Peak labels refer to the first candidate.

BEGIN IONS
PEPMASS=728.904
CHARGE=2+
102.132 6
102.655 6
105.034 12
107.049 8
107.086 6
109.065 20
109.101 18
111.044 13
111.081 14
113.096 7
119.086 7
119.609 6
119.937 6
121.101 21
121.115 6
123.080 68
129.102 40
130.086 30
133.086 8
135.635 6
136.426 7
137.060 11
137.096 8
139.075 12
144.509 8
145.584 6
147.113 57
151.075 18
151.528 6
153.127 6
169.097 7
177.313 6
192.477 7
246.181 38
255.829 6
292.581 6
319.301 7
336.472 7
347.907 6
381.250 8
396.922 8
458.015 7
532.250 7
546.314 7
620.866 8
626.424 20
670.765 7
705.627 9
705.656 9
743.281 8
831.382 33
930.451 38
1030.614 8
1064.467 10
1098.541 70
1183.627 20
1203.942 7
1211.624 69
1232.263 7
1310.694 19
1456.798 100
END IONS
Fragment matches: 1456.798: parent | 1098.541: b10 | 1211.624: b11 | 147.113: y1 | 129.102: y1-H2O | 930.451: b8 | 246.181: y2 | 831.382: b7 | 130.086: y1-NH3 | 626.424: y6 | 1183.627: a11 | 1310.694: b12 | 381.250: internal VPAI | 620.866: y11++
Peptide candidates: {"TDETRLDVPAIVK": "99%"}
Mods: none | Molecular formula: C63H109N17O22 | Backbone bonds with an ion: 6 of 12 | Source protein: Small ribosomal subunit protein bS16 (rpsP, P74410) | Residues: 43-55 | Species: Synechocystis sp. | Residues whose order the peaks leave open: T1-D2, E3-D7, P9-A10

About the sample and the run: Sample source (organism): Synechocystis sp. PCC 6803. Digested with trypsin. Acquisition instrument: Q Exactive HF. Charge deconvolution was applied to those fragments whose charge was readable.